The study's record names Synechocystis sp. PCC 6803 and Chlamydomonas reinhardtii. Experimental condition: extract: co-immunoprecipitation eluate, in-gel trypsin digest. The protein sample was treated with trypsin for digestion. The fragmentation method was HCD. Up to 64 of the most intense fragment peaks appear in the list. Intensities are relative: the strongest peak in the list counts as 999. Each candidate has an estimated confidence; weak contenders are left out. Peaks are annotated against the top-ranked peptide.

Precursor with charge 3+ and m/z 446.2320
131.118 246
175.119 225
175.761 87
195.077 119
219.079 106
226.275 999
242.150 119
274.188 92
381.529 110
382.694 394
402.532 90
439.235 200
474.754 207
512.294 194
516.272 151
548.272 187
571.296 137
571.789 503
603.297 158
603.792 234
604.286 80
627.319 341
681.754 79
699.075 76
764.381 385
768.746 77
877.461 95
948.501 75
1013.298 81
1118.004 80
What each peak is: 175.119 y1 +R; 274.188 y2 +V; 512.294 y4 +TH; 627.319 y5 +D; 764.381 y6 +H; 382.694 y6++; 877.461 y7 +L; 439.235 y7++; 948.501 y8 +A; 474.754 y8++; 548.272 y9++ +M[Oxidation]; 242.150 b2 +LQ; 516.272 y9-CH4SO++; 603.297 y10-H2O++; 603.792 y10-NH3++; 219.079 int. M[Oxidation]A
Ranking:
1. LQM[Oxidation]ALHDTHVR	0.99
Modified residues: oxidation on M3 | Molecular formula: C56H93N19O17S | Mass error: +1.8 ppm | Intensity explained: 53% | Backbone bonds with an ion: 8 of 10 | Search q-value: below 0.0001 | Stretches of unproven order: L1-Q2, T8-H9